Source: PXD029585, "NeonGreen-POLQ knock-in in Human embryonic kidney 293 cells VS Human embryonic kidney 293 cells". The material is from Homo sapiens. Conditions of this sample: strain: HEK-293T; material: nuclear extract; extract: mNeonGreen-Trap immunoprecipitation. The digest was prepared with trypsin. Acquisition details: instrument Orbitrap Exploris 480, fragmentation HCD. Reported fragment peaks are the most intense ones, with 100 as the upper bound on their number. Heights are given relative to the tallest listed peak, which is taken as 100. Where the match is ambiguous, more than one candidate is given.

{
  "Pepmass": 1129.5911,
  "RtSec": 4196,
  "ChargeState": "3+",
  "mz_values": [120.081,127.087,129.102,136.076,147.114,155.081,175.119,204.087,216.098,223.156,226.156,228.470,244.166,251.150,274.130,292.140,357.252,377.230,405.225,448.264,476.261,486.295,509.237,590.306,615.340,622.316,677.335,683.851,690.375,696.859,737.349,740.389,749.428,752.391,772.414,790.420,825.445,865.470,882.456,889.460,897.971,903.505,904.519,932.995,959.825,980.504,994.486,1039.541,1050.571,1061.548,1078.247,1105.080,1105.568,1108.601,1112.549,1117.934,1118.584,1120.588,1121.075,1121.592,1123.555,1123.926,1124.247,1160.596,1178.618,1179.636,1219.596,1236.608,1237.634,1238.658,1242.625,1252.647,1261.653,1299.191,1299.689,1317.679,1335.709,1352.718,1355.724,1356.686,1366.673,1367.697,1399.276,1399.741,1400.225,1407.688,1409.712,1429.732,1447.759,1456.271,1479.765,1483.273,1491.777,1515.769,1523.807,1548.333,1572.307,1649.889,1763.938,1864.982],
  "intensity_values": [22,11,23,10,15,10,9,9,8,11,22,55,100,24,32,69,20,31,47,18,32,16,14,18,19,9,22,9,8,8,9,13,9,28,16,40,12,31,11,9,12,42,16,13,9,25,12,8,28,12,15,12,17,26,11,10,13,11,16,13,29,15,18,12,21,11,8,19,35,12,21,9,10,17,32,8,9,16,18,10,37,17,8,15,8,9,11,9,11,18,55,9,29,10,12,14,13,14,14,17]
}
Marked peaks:
mz,ion
147.114,y1+ +K
244.166,y2+ +P
357.252,y3+ +L
486.295,y4+ +E
615.340,y5+ +E
752.391,y6+ +H
865.470,y7+ +I
980.504,y8+ +D
1108.601,y9+ +K
1237.634,y10+ +E
1366.673,y11+ +E
683.851,y11++
1479.765,y12+ +I
740.389,y12++
1649.889,y14+ +GI
825.445,y14++
1763.938,y15+ +N
882.456,y15++
1864.982,y16+ +T
932.995,y16++
1061.548,y19++ +SGL
1105.080,y20++ +S
1242.625,y22++ +FQ
1299.191,y23++ +L
1355.724,y24++ +I
1456.271,y26++ +NS
1491.777,y27++ +A
1548.333,y28++ +L
155.081,b2+ +GP
292.140,b3+ +H
405.225,b4+ +L
476.261,b5+ +A
590.306,b6+ +N
677.335,b7+ +S
790.420,b8+ +I
903.505,b9+ +L
1050.571,b10+ +F
1178.618,b11+ +Q
1352.718,b13+ +SS
1409.712,b14+ +G
897.971,b18++
1261.653,b24++
1515.769,b28++
1572.307,b29++ +L
129.102,y1-H2O+
226.156,y2-H2O+
1160.596,y21-NH3++
1447.759,y26-NH3++
1483.273,y27-NH3++
274.130,b3-H2O+
772.414,b8-H2O+
696.859,b14-NH3++
889.460,b18-NH3++
1252.647,b24-H2O++
127.087,a2+
377.230,a4+
448.264,a5+
1123.926,precursor-NH3+++
216.098,int(QS)
223.156,int(HL-CO)
251.150,int(HL)
509.237,int(IHEE)
120.081,Imm-F
1299.689,y23++ iso1
Interpretation: GPHLANSILFQSSGLTNGIIEEKDIHEELPK
Estimated probability: 99%
Formula: C150H240N40O49
Calculated mass: 3385.7518 Da
Share of listed intensity explained: 75%
Cleavages seen: 29 of 30
Protein's organism: Homo sapiens
Precursor neutral mass: 3385.751 Da
Order not shown by the fragments: G1-P2